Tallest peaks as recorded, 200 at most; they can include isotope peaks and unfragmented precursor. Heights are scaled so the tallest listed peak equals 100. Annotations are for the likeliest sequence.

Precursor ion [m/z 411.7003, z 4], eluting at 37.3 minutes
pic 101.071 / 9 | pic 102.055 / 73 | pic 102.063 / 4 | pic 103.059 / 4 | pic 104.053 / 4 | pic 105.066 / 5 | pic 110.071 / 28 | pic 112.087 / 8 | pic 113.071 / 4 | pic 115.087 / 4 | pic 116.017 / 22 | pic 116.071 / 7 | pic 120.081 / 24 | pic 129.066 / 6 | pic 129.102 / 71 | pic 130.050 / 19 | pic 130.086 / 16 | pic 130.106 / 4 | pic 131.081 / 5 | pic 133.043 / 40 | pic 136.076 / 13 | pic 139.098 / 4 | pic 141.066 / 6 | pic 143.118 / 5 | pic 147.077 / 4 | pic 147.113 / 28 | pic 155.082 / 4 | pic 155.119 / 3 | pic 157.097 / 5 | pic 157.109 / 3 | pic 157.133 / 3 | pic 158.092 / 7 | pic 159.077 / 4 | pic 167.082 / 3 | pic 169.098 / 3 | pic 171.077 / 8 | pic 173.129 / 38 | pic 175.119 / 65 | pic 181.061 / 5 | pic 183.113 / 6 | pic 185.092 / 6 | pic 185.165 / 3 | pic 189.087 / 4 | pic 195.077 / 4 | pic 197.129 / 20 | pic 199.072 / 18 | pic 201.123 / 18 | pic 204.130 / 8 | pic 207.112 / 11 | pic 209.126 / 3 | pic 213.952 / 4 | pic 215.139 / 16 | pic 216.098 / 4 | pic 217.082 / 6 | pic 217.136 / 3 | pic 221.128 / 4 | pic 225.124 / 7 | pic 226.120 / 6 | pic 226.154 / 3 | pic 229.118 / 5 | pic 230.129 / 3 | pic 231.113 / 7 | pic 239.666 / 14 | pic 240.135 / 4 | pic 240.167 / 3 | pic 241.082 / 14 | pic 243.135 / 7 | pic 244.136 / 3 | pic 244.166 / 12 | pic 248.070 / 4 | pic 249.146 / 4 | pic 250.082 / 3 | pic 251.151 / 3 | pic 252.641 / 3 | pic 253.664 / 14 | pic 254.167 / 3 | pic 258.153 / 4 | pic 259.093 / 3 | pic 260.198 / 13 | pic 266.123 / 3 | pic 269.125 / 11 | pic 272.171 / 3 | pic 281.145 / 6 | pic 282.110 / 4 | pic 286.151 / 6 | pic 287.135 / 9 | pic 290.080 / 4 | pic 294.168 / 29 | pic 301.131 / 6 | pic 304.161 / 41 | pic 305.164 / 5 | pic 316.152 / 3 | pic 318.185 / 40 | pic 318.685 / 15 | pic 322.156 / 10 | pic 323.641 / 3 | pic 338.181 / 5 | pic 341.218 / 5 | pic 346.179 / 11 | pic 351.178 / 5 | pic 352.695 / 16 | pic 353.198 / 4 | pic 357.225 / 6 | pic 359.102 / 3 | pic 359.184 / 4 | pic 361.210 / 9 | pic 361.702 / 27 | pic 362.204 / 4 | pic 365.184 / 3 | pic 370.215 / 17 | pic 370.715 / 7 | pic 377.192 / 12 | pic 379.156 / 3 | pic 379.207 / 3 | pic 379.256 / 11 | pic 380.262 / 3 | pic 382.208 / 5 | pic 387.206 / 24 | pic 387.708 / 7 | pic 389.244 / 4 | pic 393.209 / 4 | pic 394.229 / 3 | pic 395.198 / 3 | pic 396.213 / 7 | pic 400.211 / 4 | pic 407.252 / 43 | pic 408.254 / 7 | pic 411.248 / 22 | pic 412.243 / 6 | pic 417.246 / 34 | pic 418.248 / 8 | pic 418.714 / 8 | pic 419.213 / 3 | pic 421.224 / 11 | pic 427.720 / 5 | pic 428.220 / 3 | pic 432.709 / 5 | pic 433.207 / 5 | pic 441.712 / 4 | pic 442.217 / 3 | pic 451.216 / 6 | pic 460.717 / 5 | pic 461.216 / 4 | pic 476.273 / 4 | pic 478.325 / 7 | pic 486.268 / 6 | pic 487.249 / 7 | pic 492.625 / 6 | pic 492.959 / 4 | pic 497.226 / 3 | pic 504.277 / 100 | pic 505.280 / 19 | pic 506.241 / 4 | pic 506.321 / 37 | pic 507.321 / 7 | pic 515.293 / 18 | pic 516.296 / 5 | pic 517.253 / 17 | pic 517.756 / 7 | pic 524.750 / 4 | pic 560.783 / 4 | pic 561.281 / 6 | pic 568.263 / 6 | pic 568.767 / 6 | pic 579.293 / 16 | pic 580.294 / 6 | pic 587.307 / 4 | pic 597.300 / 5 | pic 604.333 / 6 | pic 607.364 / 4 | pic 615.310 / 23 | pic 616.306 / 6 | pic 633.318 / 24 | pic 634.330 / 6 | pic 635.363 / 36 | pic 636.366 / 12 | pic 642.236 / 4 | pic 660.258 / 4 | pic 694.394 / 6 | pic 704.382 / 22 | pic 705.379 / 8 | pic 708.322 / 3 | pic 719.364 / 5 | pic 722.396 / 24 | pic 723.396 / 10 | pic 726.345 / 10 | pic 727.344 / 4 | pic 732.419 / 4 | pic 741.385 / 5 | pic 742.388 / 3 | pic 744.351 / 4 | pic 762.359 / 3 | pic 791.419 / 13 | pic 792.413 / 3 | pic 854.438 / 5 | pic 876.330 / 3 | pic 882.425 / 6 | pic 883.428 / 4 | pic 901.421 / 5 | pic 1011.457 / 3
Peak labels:
immonium E: 102.055
immonium E isotope: 103.059
immonium H: 110.071
immonium R-NH3: 112.087
immonium C(cam): 133.043
y1-H2O: 157.109
y1-NH3: 158.092
int(SL-CO): 173.129
y1: 175.119
int(SL-H2O): 183.113
int(ES-CO): 189.087
int(ES-H2O): 199.072
int(SL): 201.123
b3++: 204.130
y3++: 209.126
int(LE-CO): 215.139
int(ES): 217.082
int(LE-H2O): 225.124
int(VE): 229.118
int(EE-H2O): 241.082
int(LE): 243.135
int(LE) isotope: 244.136
int(SC(cam)): 248.070
int(HI): 251.151
y4++: 252.641
b4++: 253.664
b4++ isotope: 254.167
int(EE): 259.093
y2-H2O: 286.151
y2-NH3: 287.135
int(C(cam)E): 290.080
b2: 294.168
y2: 304.161
y2 isotope: 305.164
int(VES): 316.152
b5++: 318.185
b5++ isotope: 318.685
b6-H2O++: 352.695
b6-H2O++ isotope: 353.198
b6++: 361.702
b6++ isotope: 362.204
a3: 379.256
a3 isotope: 380.262
b3-H2O: 389.244
b3: 407.252
b3 isotope: 408.254
y3: 417.246
y3 isotope: 418.248
b7-H2O++: 432.709
b7-H2O++ isotope: 433.207
b7++: 441.712
b7++ isotope: 442.217
a4: 478.325
y4-H2O: 486.268
y4-NH3: 487.249
y4: 504.277
y4 isotope: 505.280
b8++: 506.241
b4: 506.321
b4 isotope: 507.321
a5: 607.364
y5-H2O: 615.310
y5: 633.318
b5: 635.363
b5 isotope: 636.366
b6-H2O: 704.382
b6: 722.396
b6 isotope: 723.396
y12++: 744.351
y6: 762.359
b7: 882.425
b7 isotope: 883.428
Likeliest peptide: RHIVESC(cam)EESLER - near certain
Modifications: carbamidomethylation on C7
Precursor error: -0.7 ppm
Matched intensity: 54%
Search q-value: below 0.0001
Stretches of unproven order: none

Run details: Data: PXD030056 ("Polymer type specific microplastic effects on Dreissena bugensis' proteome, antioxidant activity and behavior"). The sample comes from Dreissena rostriformis bugensis. Sample details: material: digestive gland. Digested with trypsin. Data acquired on Q Exactive HF-X.